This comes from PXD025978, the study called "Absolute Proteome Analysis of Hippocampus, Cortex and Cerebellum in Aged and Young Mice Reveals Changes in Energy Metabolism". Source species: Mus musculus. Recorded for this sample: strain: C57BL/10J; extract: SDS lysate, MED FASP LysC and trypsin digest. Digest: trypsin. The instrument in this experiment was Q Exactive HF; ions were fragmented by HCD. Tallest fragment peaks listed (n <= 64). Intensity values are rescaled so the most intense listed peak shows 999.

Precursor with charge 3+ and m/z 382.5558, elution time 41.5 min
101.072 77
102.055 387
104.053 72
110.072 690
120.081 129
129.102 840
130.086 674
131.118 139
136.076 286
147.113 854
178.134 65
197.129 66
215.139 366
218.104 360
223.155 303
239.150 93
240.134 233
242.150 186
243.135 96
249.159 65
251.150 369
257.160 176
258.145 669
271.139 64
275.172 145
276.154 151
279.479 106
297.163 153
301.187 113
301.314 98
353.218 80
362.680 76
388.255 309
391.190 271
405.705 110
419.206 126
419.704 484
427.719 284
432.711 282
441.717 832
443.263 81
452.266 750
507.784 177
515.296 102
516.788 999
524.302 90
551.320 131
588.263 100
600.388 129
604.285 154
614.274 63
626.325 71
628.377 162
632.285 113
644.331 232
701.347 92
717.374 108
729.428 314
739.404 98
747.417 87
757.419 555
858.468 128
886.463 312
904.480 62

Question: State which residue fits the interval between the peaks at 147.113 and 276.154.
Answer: The gap equals 129.041 and corresponds to glutamate (E), which has a residue mass of 129.043.

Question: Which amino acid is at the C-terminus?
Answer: Lysine [K].

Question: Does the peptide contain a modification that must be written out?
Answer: No modifications to list.

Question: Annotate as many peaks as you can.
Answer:
- 102.055: immonium E
- 129.102: y1-H2O+
- 130.086: y1-NH3+
- 147.113: y1+
- 215.139: a2+
- 243.135: b2+
- 258.145: y2-H2O+
- 276.154: y2+
- 443.263: y8-H2O++
- 452.266: y8++
- 507.784: y9-H2O++
- 516.788: y9++
- 729.428: a7+
- 739.404: b7-H2O+
- 757.419: b7+

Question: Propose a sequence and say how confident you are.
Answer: LEARLSSLEK
Reliability: 0.99

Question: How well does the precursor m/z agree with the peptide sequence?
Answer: The expected m/z is 382.5557, making the error +0.3 ppm.